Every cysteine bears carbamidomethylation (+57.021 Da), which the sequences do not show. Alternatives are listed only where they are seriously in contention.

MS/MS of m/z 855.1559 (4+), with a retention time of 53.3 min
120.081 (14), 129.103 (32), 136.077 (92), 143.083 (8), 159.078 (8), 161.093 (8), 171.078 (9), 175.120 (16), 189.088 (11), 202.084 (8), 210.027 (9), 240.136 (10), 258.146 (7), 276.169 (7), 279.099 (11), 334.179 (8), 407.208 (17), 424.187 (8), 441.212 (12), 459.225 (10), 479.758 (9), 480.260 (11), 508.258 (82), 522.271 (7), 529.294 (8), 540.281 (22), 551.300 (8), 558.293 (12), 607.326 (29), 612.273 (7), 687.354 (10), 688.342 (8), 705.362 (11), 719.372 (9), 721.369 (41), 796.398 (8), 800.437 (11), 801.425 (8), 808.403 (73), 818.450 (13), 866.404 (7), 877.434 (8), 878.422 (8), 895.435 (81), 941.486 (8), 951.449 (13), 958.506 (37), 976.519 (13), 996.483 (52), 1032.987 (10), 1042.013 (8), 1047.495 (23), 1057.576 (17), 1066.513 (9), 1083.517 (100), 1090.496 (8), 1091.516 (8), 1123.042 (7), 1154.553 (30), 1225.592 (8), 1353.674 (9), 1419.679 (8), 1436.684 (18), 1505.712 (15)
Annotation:
175.12	y1
276.17	y2
407.21	y3
508.26	y4
607.33	y5
721.37	y6
808.40	y7
895.44	y8
996.48	y9
1083.52	y10
1154.55	y11
1225.59	y12
1436.68	y14
866.40	y16²⁺
951.45	y18²⁺
1032.99	y19²⁺
1090.50	y20²⁺
258.15	b3
459.23	b5
558.29	b6
705.36	b7
818.45	b8
976.52	b10
1353.67	b13
877.43	y8-H2O
1505.71	y15-H3PO4
1123.04	y21-H3PO4²⁺
240.14	b3-H2O
441.21	b5-H2O
540.28	b6-H2O
687.35	b7-H2O
800.44	b8-H2O
801.43	b8-NH3
958.51	b10-H2O
1057.58	b11-H2O
129.10	a2
143.08	int(AA)
159.08	int(GT)
161.09	int(ST-CO)
171.08	int(ST-H2O)
189.09	int(ST)
202.08	int(NS)
279.10	int(YD)
334.18	int(SVF)
120.08	imm F
136.08	imm Y
Likeliest peptide: VGTNSVFLGTVYDYGIKS[+79.9663]PNAASTSSNVTMTR [0.95]
Formula: C144H230N39O53PS | Explained intensity: 86% | Cleavages seen: 23 of 31 | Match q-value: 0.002

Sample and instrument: The digestion used trypsin. The spectra come from Orbitrap Exploris 480, and fragmentation was by HCD.